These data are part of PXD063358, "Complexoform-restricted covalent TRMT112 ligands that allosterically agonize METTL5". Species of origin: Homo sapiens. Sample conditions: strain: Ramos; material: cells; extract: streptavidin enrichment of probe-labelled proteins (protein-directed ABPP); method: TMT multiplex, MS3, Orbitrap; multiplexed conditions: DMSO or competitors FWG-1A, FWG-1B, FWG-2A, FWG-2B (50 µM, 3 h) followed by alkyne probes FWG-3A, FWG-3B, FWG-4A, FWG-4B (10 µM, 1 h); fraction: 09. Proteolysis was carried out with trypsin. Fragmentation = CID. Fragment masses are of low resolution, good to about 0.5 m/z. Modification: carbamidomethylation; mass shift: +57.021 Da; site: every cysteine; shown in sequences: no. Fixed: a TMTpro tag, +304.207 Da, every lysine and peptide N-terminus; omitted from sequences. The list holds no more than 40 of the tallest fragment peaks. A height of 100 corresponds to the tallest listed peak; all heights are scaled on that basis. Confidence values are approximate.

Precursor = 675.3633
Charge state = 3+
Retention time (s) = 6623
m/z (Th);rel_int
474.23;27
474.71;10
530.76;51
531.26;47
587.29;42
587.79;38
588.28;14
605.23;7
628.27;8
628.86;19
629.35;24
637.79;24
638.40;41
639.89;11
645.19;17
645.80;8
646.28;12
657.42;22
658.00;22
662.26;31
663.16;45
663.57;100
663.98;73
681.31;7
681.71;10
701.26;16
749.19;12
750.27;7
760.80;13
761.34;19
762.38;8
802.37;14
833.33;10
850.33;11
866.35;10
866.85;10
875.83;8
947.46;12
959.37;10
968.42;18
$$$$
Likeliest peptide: INTQWLLTSGTTEANA
Probability: 85%
Modifications: only the fixed ones
Precursor error: +6.6 ppm
Neutral mass: 2023.068 Da
Cleavage: one end was not made by the enzyme
Stretches of unproven order: I1-Q4, L6-T8, G10-E13, A14-N15
Assigned peaks: 605.23: a3; 628.86: b8-H2O++; 637.79: b8++; 645.19: y7-H2O; 663.16: y7; 681.71: b9++; 761.34: b4; 762.38: b4 iso1; 875.83: b13++; 947.46: b5; 968.42: b15++